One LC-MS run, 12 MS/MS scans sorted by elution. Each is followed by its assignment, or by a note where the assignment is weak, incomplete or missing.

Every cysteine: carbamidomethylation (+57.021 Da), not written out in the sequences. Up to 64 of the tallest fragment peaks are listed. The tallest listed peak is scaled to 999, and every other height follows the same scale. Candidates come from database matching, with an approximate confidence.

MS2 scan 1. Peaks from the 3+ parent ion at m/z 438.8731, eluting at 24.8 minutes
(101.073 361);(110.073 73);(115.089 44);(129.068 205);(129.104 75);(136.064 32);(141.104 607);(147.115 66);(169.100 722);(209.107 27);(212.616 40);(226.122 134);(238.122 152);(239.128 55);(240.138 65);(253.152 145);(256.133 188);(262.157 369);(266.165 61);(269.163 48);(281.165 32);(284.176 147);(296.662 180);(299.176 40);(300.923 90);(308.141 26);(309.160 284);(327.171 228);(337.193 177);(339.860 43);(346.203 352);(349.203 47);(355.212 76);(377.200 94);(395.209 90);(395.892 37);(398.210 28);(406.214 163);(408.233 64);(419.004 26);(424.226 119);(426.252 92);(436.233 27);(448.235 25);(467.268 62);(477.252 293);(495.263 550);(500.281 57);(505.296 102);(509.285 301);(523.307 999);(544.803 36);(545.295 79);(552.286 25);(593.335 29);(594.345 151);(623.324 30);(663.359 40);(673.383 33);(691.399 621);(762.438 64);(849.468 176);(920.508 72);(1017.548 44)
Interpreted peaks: no ion series assigned
Suggested sequence: unassigned

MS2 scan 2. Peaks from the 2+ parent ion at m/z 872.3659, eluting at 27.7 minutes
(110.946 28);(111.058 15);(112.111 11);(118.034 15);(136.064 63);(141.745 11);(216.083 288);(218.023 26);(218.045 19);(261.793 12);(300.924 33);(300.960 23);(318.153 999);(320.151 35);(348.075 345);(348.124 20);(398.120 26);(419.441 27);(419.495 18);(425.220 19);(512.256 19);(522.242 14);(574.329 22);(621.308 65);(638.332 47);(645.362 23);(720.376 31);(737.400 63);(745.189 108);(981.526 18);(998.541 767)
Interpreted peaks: no ion series assigned
Suggested sequence: unassigned

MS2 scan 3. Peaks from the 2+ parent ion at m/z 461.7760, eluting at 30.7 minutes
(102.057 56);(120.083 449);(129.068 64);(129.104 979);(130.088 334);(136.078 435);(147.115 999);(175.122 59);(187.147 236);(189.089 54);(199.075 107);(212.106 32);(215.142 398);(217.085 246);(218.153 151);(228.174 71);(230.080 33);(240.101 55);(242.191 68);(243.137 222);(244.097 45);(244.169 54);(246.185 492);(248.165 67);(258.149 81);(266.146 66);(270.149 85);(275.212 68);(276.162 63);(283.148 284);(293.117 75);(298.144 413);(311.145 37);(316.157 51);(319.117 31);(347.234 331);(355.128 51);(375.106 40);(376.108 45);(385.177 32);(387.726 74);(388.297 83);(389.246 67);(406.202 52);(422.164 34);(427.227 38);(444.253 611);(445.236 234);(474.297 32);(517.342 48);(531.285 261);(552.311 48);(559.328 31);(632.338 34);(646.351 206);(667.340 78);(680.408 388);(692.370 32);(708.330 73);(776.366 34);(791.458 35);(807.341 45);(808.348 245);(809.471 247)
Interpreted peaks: 147.115 (y1); 275.212 (y2); 388.297 (y3); 517.342 (y4); 680.408 (y5); 243.137 (b2); 406.202 (b3); 129.104 (y1-H2O); 130.088 (y1-NH3); 215.142 (a2); 422.164 (internal EYE); 102.057 (E immonium); 136.078 (Y immonium)
Suggested sequence: IEYELKK
Match confidence: likely

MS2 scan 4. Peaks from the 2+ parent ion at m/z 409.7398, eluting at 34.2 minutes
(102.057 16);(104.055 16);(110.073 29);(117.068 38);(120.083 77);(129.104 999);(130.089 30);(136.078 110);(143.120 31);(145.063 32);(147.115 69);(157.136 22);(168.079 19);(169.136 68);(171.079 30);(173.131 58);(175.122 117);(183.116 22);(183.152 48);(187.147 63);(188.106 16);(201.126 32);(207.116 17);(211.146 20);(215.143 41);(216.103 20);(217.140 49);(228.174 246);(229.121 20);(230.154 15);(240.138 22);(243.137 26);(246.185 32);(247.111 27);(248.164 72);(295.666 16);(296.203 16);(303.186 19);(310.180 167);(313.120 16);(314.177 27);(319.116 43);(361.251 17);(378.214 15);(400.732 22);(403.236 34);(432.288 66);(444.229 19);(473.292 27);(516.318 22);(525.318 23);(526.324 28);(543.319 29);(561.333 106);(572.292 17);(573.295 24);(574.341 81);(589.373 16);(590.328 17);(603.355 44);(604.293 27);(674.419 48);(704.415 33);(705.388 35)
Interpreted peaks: 147.115 (y1); 248.164 (y2); 361.251 (y3); 432.288 (y4); 561.333 (y5); 674.419 (y6); 145.063 (b2); 129.104 (y1-H2O); 130.089 (y1-NH3); 543.319 (y5-H2O); 240.138 (b3-H2O); 117.068 (a2); 230.154 (a3); 400.732 (prec-H2O²⁺); 102.057 (E immonium)
Suggested sequence: GSLEAITK
Match confidence: very likely
Modified residues: none
Backbone bonds with an ion: 6 of 7
From protein: ATP-dependent helicase/deoxyribonuclease subunit B (addB, A0A2X0QQK9)

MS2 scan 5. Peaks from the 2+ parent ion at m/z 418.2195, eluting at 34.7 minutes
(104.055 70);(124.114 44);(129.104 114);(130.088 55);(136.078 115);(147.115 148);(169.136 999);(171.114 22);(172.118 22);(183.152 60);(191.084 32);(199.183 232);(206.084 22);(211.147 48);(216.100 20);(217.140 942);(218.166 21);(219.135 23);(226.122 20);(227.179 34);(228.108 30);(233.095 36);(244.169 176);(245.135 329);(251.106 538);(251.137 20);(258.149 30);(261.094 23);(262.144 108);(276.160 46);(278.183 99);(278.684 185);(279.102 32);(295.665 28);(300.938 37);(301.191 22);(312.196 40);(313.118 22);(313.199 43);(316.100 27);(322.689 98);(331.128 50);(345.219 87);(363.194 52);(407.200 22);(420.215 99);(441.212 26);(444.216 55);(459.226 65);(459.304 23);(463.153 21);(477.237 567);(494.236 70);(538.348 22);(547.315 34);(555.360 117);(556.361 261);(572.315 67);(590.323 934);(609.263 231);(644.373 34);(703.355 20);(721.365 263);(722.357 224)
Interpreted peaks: 147.115 (y1); 276.160 (y2); 407.200 (y3); 494.236 (y4); 609.263 (y5); 227.179 (b2); 129.104 (y1-H2O); 130.088 (y1-NH3); 258.149 (y2-H2O); 199.183 (a2); 104.055 (M immonium)
Suggested sequence: LLDSMEK
Match confidence: very likely
Modified residues: none
Backbone bonds with an ion: 5 of 6

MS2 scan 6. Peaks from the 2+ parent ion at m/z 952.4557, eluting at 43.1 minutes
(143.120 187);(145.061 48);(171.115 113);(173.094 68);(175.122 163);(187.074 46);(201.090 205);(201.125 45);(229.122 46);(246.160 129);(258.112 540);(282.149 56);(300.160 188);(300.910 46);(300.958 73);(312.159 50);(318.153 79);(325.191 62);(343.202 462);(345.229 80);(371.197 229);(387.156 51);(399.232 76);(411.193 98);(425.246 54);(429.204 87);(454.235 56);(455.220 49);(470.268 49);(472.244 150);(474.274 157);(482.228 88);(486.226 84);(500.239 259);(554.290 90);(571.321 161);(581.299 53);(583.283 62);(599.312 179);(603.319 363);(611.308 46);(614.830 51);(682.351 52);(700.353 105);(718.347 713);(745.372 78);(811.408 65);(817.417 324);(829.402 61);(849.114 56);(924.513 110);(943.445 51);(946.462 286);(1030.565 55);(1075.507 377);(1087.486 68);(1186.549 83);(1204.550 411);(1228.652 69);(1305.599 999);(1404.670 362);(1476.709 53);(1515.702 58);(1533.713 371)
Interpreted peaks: no ion series assigned
Suggested sequence: unidentified

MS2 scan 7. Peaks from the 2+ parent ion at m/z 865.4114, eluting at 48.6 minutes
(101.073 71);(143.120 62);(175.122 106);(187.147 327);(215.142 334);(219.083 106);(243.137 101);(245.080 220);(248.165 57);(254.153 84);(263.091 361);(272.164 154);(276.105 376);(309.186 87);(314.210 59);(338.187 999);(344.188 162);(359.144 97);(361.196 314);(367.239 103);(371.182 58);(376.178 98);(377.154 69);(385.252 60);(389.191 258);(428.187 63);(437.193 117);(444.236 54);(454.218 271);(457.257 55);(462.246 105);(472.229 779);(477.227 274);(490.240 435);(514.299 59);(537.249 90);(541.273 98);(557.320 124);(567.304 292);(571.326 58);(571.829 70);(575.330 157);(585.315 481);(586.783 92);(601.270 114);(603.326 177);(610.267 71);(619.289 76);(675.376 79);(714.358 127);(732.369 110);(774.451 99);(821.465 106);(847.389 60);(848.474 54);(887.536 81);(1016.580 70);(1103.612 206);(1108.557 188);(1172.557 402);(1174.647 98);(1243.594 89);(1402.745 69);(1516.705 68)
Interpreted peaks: no ion series assigned
Suggested sequence: no peptide assigned

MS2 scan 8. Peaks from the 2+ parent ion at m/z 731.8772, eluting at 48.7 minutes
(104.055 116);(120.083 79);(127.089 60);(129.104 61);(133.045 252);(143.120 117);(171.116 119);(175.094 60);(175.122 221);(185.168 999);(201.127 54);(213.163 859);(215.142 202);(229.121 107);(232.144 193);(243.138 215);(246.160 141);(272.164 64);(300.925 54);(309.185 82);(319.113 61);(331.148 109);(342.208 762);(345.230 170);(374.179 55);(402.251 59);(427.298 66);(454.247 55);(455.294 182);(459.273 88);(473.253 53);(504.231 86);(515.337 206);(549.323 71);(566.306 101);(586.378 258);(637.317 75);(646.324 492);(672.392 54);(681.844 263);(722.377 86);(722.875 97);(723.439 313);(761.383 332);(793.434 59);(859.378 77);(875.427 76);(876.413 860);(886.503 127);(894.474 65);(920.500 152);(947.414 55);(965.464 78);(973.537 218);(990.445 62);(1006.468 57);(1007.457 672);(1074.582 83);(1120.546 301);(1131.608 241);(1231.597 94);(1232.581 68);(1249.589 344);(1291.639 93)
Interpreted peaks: no ion series assigned
Suggested sequence: not identified

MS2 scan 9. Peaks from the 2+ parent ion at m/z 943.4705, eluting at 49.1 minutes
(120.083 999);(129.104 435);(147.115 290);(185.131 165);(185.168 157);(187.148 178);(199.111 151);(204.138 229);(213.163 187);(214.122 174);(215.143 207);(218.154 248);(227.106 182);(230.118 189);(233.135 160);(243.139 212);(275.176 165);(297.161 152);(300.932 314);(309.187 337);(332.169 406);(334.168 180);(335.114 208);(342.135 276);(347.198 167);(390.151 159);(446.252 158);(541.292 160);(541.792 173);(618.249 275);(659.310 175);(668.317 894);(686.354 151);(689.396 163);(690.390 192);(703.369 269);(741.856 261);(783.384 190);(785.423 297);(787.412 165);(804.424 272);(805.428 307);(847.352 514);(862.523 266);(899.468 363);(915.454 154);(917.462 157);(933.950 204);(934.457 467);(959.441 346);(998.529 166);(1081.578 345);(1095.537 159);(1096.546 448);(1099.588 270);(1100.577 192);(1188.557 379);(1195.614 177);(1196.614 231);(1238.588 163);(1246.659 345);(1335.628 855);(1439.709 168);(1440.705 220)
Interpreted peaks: no ion series assigned
Suggested sequence: none found

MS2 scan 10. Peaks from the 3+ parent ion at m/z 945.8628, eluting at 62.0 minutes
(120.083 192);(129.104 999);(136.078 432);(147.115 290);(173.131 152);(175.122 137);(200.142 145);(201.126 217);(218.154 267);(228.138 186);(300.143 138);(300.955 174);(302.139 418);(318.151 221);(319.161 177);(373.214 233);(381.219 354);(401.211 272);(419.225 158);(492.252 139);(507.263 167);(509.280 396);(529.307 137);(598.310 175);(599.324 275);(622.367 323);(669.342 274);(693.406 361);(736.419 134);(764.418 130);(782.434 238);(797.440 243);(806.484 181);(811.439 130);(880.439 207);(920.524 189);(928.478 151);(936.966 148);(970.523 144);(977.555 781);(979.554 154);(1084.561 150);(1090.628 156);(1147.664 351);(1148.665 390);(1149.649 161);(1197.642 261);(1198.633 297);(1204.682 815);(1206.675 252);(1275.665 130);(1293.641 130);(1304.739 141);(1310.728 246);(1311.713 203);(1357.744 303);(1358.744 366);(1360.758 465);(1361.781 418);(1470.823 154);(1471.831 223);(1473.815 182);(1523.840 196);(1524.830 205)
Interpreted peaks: no ion series assigned
Suggested sequence: unidentified

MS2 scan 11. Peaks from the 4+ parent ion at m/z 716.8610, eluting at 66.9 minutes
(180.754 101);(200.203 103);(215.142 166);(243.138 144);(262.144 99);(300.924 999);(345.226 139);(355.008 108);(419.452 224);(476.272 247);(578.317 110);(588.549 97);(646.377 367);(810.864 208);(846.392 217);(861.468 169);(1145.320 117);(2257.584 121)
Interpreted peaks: no ion series assigned
Suggested sequence: none found

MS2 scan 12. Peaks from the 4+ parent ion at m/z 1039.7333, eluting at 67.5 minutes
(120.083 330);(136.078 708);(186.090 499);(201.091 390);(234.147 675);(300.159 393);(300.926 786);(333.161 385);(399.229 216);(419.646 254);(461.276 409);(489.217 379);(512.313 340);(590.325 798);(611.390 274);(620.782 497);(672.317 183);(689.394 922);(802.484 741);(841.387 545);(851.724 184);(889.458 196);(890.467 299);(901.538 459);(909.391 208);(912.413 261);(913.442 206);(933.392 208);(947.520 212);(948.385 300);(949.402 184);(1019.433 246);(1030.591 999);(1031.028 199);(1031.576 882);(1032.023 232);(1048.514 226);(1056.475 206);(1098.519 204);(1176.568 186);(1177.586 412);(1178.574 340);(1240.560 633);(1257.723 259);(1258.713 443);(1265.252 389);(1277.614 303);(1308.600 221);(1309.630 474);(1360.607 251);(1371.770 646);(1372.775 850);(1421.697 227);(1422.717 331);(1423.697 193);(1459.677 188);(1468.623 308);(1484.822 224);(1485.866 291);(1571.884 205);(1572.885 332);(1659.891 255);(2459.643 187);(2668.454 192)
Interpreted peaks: no ion series assigned
Suggested sequence: none found

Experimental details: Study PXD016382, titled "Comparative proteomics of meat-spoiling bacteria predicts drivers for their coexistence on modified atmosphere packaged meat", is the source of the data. Sample conditions: material: bacterial cells; medium: meat simulation medium; time: exponential growth phase. Digested with trypsin. Instrument and fragmentation method: Q Exactive HF-X, HCD.